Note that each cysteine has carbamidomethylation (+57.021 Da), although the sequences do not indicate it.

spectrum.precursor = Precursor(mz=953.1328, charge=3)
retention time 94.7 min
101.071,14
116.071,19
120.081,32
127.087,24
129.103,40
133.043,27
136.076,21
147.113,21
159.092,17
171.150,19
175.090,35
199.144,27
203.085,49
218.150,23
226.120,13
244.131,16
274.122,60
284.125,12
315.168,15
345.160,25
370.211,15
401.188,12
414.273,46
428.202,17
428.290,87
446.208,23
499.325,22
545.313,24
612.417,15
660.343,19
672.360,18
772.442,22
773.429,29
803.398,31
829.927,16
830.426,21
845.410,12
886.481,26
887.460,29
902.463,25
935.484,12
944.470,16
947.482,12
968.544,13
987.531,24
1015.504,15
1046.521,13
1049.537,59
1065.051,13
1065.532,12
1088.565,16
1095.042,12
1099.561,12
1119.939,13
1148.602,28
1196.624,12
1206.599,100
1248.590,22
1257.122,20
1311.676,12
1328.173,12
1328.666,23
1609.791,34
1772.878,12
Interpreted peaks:
m/z 120.081: Imm-F
m/z 129.103: y1-H2O
m/z 136.076: Imm-Y
m/z 147.113: y1
m/z 175.090: a2
m/z 203.085: b2
m/z 226.120: AAT-H2O internal
m/z 244.131: AAT internal
m/z 274.122: b3
m/z 284.125: PAD internal
m/z 345.160: b4
m/z 414.273: y4
m/z 428.202: b5-H2O
m/z 446.208: b5
m/z 545.313: y5
m/z 660.343: y6
m/z 773.429: y7
m/z 902.463: y8
m/z 1015.504: y17^2
m/z 1049.537: y9
m/z 1065.051: y18^2
m/z 1148.602: y10
m/z 1206.599: y21^2
m/z 1248.590: b12
m/z 1257.122: y22^2
m/z 1311.676: y11
m/z 1328.173: y24^2
m/z 1328.666: y24^2 13C
m/z 1609.791: y14
m/z 1772.878: y15
Plausible peptides:
- AMAATPADVKEYPNSYVFEIDMPGLK, 0.99
Modifications: none; Chemical formula: C129H197N29O40S2; Calculated mass: 2856.3714 Da; Intensity explained: 56%; Cleavages seen: 17 of 25; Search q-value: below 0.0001; Order not shown by the fragments: A1-M2, P6-D8, K10-E11, P13-S15, P23-L25

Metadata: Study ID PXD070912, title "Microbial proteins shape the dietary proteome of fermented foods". Sample conditions: material: tempeh; extract: SDS lysate, S-Trap tryptic peptides. For digestion, trypsin was used. MS instrument: Orbitrap Exploris 480 | fragmentation: HCD.